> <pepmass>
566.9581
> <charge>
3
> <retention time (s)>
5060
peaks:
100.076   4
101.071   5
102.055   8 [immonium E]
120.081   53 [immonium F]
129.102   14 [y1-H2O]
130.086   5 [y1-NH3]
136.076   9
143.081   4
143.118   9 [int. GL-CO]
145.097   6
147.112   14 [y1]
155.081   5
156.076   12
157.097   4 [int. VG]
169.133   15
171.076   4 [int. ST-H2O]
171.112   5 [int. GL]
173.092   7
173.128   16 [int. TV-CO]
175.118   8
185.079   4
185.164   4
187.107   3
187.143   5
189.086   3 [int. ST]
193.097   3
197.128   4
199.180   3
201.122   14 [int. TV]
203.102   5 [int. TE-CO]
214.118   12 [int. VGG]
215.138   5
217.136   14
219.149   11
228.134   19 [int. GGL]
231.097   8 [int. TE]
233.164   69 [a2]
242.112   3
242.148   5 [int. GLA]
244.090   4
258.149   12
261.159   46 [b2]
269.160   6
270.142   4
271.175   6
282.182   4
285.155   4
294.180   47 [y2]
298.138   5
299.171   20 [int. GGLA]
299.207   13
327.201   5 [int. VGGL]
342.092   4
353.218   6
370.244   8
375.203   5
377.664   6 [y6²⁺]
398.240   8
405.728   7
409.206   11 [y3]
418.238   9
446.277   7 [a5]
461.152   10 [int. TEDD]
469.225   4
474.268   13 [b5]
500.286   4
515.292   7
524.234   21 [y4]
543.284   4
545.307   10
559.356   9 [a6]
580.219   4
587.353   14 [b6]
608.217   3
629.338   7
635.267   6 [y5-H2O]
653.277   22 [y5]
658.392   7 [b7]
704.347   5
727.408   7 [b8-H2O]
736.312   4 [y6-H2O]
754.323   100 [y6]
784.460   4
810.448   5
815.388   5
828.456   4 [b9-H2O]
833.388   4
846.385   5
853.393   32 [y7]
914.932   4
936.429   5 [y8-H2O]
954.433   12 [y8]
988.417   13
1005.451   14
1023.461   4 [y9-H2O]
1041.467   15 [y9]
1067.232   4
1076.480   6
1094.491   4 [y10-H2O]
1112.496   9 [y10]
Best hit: IFVGGLASTVTEDDFK
Probability correct: 99%
Mods: none
Molecular formula: C77H119N17O26
Calculated mass: 1697.8512 Da
Precursor mass error: +0.7 ppm
Matched intensity: 67%
Source protein: RRM domain-containing protein (AXG93_3617s1200, A0A176WDB5)
Location: 108-123
Protein's organism: Marchantia polymorpha
Measured neutral mass: 1697.852 Da
Order not fixed by the main ion series: I1-F2, V3-G5

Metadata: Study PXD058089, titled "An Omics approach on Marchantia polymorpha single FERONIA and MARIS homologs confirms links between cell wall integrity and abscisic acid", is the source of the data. The sample analysed here came from Marchantia polymorpha. Recorded for this sample: run type: fraction series; material: thallus with rhizoids; pooled conditions: Tak-1, Tak-2, Mpfer-1, Mpmri-1; extract: strong cation exchange fractionation; fraction: SCX fraction 7. Enzyme used for proteolysis: trypsin. The instrument was Q Exactive Plus, and the fragmentation method was HCD.